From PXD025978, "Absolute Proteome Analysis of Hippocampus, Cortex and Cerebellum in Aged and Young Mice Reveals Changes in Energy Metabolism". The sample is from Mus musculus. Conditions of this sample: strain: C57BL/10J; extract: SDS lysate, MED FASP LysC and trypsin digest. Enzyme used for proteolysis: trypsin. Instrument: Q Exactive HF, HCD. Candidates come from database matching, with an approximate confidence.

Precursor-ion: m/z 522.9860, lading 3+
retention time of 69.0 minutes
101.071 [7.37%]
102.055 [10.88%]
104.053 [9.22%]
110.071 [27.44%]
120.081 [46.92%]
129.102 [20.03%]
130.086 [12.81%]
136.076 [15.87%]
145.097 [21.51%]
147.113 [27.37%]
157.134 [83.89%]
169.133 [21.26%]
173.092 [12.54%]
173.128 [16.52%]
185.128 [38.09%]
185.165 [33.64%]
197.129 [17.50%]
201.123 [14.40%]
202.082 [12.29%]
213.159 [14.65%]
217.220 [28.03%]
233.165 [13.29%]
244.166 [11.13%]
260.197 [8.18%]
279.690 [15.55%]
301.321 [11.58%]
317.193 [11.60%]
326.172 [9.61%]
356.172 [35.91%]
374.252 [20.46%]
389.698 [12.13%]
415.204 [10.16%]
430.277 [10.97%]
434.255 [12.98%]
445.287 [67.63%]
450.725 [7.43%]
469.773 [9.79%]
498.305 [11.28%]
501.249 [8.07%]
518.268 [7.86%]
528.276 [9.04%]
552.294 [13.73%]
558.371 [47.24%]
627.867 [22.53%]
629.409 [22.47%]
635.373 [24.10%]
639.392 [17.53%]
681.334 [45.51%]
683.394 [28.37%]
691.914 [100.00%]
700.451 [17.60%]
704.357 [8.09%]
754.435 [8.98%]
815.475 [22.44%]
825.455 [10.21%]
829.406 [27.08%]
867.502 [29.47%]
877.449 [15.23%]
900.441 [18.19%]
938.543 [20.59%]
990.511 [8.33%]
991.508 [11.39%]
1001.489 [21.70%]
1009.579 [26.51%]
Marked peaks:
129.102 → y1-H2O+
130.086 → y1-NH3+
147.113 → y1+
157.134 → a2+
185.128 → b2+
279.690 → y5++
374.252 → y3+
434.255 → b8++
445.287 → y4+
469.773 → b9++
558.371 → y5+
629.409 → y6+
635.373 → y12++
639.392 → b6+
683.394 → y13-NH3++
691.914 → y13++
700.451 → y7+
815.475 → y8+
867.502 → b8+
938.543 → b9+
1009.579 → b10+
Ranked matches: {"ALLNRAIDAALAARK": "99%"}
Modified residues: none
Backbone bonds with an ion: 10 of 14
Protein match: Delta-1-pyrroline-5-carboxylate dehydrogenase, mitochondrial (Aldh4a1, Q8CHT0)
Taxon: Mus musculus
Measured neutral mass: 1565.936 Da